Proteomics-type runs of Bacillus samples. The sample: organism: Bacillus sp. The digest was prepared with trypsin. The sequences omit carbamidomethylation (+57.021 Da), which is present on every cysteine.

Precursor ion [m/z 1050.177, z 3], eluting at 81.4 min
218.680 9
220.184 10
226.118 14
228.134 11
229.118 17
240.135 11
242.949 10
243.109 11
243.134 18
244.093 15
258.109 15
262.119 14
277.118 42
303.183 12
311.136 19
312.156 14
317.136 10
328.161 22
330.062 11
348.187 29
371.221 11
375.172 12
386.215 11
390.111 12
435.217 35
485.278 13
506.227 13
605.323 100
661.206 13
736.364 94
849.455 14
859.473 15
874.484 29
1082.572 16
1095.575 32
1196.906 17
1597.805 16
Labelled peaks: 348.187 -> y4, 435.217 -> y5, 605.323 -> y7, 736.364 -> y8, 849.455 -> y9, 1095.575 -> y11
Peptide candidates:
#1 ATGSTVGVNQADFEVYDGEIFVIMGLSGSGK, probability 60%
Precursor neutral mass: 3147.509 Da